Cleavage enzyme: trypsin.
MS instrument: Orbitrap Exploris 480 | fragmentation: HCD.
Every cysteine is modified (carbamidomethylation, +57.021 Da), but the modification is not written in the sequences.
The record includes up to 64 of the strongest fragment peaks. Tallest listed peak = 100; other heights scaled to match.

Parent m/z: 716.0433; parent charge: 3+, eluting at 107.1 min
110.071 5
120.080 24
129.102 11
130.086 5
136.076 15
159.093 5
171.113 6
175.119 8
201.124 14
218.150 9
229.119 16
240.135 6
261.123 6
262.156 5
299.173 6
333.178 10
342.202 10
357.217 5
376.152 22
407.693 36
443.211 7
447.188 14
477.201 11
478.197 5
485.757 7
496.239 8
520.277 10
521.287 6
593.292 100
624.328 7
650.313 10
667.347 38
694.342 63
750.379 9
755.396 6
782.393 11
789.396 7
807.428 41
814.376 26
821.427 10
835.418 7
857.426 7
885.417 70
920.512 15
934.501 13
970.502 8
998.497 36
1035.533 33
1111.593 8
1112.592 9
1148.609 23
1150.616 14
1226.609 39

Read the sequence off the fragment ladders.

Given a precursor m/z of 716.0433 and a charge of 3+, the neutral mass equals 2145.108 Da.

From the C-terminus, the y series, with water plus one proton (19.018) as its origin:
y2 218.150: +199.132 = a gap that could be A + K
y3 333.178: +115.028 = D
y4 496.239: +163.061 = Y
y5 593.292: +97.053 = P
y6 694.342: +101.050 = T
y7 807.428: +113.086 = L/I
y8 920.512: +113.084 = L/I
y9 1035.533: +115.021 = D
y10 1148.609: +113.076 = L/I
Gap between the last y ion and the whole peptide (MH+): 997.51 = an unread stretch

Take a proton (1.007) as the start and read the b series from the N-terminus:
b 357.217: +356.210 = an unread stretch
b 520.277: +163.060 = Y
b 667.347: +147.070 = F
b 814.376: +147.029 = M(+15.99)
b 885.417: +71.041 = A
b 998.497: +113.080 = L/I
b 1111.593: +113.096 = L/I
b 1226.609: +115.016 = D

So far the sequence reads [356.210 Da]YFM[Oxidation]ALLDLLTPYD[199.132 Da], with masses in place of the unread parts. L = Leu or Ile.

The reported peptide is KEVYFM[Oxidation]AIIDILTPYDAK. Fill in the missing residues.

Gap 356.210 -> KEV (356.206)
Gap 199.132 -> AK (199.132)
Calculated mass 2145.107 Da; observed 2145.108 Da.

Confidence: 99%
Explained peaks:
218.150 → y2
333.178 → y3
496.239 → y4
593.292 → y5
694.342 → y6
807.428 → y7
920.512 → y8
1035.533 → y9
1148.609 → y10
357.217 → b3
520.277 → b4
667.347 → b5
814.376 → b6
407.693 → b6^2
885.417 → b7
443.211 → b7^2
998.497 → b8
1111.593 → b9
1226.609 → b10
129.102 → y1-H2O
130.086 → y1-NH3
201.124 → y2-NH3
240.135 → b2-H2O
650.313 → b5-NH3
750.379 → b6-CH4SO
934.501 → b8-CH4SO
857.426 → a7
970.502 → a8
229.119 → internal-EV
261.123 → internal-PY
342.202 → internal-IID
376.152 → internal-PYD
447.188 → internal-PYDA
477.201 → internal-TPYD
120.080 → imm(F)
136.076 → imm(Y)
1112.592 → b9 isotope